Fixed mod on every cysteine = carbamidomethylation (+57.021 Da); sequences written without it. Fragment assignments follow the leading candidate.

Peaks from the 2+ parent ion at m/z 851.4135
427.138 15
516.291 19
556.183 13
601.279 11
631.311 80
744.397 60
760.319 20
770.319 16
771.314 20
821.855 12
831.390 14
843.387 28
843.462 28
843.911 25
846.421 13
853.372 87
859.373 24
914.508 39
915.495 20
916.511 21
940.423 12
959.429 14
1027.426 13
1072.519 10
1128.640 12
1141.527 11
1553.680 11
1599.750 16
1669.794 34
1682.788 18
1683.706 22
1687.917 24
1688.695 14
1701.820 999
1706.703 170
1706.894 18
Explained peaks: 516.291 (y(4)+); 631.311 (y(5)+ +D); 744.397 (y(6)+ +I); 843.462 (y(7)+ +V); 914.508 (y(8)+ +A); 1128.640 (y(9)+ +K[hydroxyisobutyryl]); 859.373 (b(7)+); 427.138 (b(4)-H2O+); 556.183 (b(5)-H2O+); 770.319 (b(6)-H2O+); 771.314 (b(6)-NH3+); 940.423 (b(8)-H2O+)
Sequence: EEDAEK[hydroxyisobutyryl]AVIDLNNR
Confidence: weak, 40%
Alternatives: n/a
Precursor neutral mass: 1700.812 Da

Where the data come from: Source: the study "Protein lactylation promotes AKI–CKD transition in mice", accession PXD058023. The sample derives from Mus musculus. Recorded for this sample: material: kidney. Protein digestion was performed with trypsin. Which instrument? timsTOF Pro. Charge deconvolution was applied to those fragments whose charge was readable.